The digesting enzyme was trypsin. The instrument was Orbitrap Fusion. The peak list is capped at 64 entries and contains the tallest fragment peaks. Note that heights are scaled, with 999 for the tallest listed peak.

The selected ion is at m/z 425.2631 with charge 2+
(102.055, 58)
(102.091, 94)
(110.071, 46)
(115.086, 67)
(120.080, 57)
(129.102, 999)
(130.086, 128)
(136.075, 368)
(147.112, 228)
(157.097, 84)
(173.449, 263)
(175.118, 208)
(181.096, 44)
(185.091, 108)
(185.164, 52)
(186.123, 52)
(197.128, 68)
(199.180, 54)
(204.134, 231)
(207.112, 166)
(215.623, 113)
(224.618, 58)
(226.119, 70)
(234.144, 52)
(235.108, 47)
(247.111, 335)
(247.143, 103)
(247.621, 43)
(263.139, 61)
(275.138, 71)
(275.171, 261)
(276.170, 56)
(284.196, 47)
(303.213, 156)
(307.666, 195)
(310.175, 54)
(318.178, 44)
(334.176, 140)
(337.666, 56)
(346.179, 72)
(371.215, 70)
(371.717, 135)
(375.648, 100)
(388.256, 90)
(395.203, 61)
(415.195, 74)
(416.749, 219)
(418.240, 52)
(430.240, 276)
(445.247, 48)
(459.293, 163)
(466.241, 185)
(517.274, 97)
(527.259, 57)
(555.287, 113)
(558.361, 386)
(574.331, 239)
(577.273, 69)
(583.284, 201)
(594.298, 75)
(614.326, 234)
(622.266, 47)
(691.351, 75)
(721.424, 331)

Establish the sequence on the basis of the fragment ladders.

The precursor sits at m/z 425.2631 with charge 2+, so the neutral mass is 848.512 Da.

y ladder, starting at 19.018 for water plus a proton, read from the C-terminus:
y1 147.112: +128.094 = K
y2 204.134: +57.022 = G
y3 275.171: +71.037 = A
y4 388.256: +113.085 = L/I
y5 459.293: +71.037 = A
y6 558.361: +99.068 = V
y7 721.424: +163.063 = Y
Step from the final y ion to the whole peptide (MH+): 128.09 = K

The spectrum matches KYVAIAGK, whose calculated mass is 848.512 Da. These steps cannot tell L from I.

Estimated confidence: 0.99
Fragment annotation:
y1	147.11
y2	204.13
y3	275.17
y4	388.26
y5	459.29
y6	558.36
y7	721.42
y1-H2O	129.10
y1-NH3	130.09
y2-H2O	186.12
b2-NH3	275.14
b4-NH3	445.25
prec-NH3++	416.75
internal VAI	284.20
internal YVA	334.18
imm Y	136.08